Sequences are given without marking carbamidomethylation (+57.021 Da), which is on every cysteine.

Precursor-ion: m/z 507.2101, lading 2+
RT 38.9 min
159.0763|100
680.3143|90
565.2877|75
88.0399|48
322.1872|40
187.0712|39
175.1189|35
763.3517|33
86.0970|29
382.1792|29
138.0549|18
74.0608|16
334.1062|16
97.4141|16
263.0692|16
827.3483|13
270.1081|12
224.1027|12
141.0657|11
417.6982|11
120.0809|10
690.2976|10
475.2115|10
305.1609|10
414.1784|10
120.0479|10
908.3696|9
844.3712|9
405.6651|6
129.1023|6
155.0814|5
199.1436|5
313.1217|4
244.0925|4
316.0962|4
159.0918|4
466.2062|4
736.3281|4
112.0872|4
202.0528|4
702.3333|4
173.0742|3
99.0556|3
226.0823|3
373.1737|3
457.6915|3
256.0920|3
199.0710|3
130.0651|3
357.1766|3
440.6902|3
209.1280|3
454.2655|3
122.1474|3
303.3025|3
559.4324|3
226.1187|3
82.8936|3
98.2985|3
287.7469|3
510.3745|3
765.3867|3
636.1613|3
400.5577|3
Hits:
1. DAM(+15.99)DGWFR (confidence 0.99)
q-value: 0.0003 | Measured neutral mass: 1012.406 Da | Residues whose order the peaks leave open: D1-A2, G5-W6
Fragment assignments:
159.0763|100 a2
680.3143|90 y5
565.2877|75 y4
88.0399|48 a1
322.1872|40 y2
187.0712|39 b2
175.1189|35 y1
763.3517|33 y6-CH4SO
86.0970|29 ?
382.1792|29 y6-CH4SO²⁺
138.0549|18 ?
74.0608|16 ?
334.1062|16 b3
97.4141|16 ?
263.0692|16 internal M(+15.99)D
827.3483|13 y6
270.1081|12 b3-CH4SO
224.1027|12 ?
141.0657|11 ?
417.6982|11 ?
120.0809|10 imm(F)
690.2976|10 ?
475.2115|10 precursor-CH4SO²⁺
305.1609|10 y2-NH3
414.1784|10 y6²⁺
120.0479|10 ?
908.3696|9 ?
844.3712|9 ?
405.6651|6 y6-NH3²⁺
129.1023|6 ?
155.0814|5 ?
199.1436|5 ?
313.1217|4 ?
244.0925|4 ?
316.0962|4 b3-H2O
159.0918|4 imm(W)
466.2062|4 ?
736.3281|4 ?
112.0872|4 imm(R-NH3)
202.0528|4 ?
702.3333|4 ?
173.0742|3 ?
99.0556|3 ?
226.0823|3 ?
373.1737|3 ?
457.6915|3 ?
256.0920|3 ?
199.0710|3 ?
130.0651|3 ?
357.1766|3 ?
440.6902|3 y7-H2O²⁺
209.1280|3 ?
454.2655|3 ?
122.1474|3 ?
303.3025|3 ?
559.4324|3 ?
226.1187|3 ?
82.8936|3 ?
98.2985|3 ?
287.7469|3 ?
510.3745|3 ?
765.3867|3 ?
636.1613|3 ?
400.5577|3 ?

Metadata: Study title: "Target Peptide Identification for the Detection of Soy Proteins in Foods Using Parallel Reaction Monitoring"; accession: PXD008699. Sample species: Glycine max. The sample: material: seed (soy ingredient); extract: Tris-HCl urea DTT PVPP buffer, tryptic digest. Proteolysis was carried out with trypsin. Instrument used: Q Exactive. Fragmentation used: HCD.